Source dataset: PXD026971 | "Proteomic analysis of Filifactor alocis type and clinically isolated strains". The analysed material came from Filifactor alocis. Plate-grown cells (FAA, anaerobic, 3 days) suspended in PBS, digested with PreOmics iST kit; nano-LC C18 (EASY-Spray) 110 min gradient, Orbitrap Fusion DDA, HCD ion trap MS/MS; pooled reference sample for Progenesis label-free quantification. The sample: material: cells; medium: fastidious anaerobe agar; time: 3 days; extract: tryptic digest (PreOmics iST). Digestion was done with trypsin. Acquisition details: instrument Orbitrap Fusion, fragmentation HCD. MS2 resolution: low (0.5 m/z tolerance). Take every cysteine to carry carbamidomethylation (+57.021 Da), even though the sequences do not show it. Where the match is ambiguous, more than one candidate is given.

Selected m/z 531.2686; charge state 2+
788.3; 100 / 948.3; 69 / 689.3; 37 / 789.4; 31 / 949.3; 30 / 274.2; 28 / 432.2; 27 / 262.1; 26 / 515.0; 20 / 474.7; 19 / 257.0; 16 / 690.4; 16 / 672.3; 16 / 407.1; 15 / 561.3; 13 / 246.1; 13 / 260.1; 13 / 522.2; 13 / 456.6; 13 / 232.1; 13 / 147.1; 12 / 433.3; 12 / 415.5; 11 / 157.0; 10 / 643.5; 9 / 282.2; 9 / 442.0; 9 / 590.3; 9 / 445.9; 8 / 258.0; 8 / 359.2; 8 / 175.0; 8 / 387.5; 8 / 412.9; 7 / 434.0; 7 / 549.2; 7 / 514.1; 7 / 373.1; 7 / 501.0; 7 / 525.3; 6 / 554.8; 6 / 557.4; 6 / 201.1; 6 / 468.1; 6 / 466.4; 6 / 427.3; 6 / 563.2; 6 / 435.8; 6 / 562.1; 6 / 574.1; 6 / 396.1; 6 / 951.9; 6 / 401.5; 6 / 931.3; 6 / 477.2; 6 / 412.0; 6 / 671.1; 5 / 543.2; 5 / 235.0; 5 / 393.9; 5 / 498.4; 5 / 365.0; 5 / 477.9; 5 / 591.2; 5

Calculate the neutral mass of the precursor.
1060.523 Da, i.e. (m/z − 1.00728) × 2.

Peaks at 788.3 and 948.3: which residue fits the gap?
The gap is 160.0, which matches cysteine (C) with carbamidomethylation, residue mass 160.0.

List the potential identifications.
ICVQEGIDK - 0.99

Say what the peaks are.
y7	788.3
y8	948.3
y6	689.3
y7 isotope	789.4
y8 isotope	949.3
b2	274.2
y4	432.2
y2	262.1
y8++	474.7
b2-NH3	257.0
y6 isotope	690.4
y6-NH3	672.3
y5	561.3
a2	246.1
parent-H2O++	522.2
y1	147.1
b3	373.1
y5 isotope	562.1
y8-NH3	931.3
y5-H2O	543.2